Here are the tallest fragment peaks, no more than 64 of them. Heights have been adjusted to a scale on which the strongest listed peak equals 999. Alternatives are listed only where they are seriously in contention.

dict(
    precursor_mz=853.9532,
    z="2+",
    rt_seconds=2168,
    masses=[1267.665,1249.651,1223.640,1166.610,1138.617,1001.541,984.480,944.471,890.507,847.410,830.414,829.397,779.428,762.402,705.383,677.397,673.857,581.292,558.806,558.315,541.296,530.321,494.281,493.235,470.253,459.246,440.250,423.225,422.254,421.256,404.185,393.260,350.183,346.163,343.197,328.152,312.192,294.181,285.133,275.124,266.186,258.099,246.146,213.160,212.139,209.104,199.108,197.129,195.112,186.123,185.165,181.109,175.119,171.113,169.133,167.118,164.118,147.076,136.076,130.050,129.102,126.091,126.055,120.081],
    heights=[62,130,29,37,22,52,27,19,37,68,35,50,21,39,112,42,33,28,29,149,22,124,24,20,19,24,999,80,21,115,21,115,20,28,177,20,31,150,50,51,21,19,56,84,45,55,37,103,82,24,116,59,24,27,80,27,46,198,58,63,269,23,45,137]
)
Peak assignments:
y1 147.076
y2 246.146
y3 343.197
y4 440.250
y5 541.296
b2 213.160
b4 421.256
b5 558.315
b6 705.383
b7 762.402
b8 890.507
b10 1166.610
b11 1267.665
y1-NH3 130.050
y4-NH3 423.225
b3-H2O 266.186
b9-H2O 1001.541
b11-H2O 1249.651
b12-H2O^2 673.857
a2 185.165
a4 393.260
a5 530.321
a10 1138.617
internal PP-CO 167.118
internal PV-CO 169.133
internal TP-CO 171.113
internal AH-CO 181.109
internal GK 186.123
internal PP 195.112
internal PV 197.129
internal TP 199.108
internal AH 209.104
internal HH 275.124
internal HF 285.133
internal PPV 294.181
internal AHH 346.163
internal LAHH 459.246
internal HFGK 470.253
F immonium 120.081
Rank 1: VLAHHFGKEFTPPVQ
Assignment confidence: very strong
Modifications: none | Precursor error: -1.3 ppm | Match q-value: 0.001 | From protein: Hemoglobin subunit beta (HBB, P68871) | Residues the ladder does not order: V1-L2, A3-H4, E9-F10

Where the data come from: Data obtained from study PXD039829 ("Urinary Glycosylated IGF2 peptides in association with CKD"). Organism of origin: Homo sapiens. Experimental condition: material: urine; method: CE-MS/MS, Orbitrap Velos, positive mode, HCD. Enzyme field: none; sample not digested.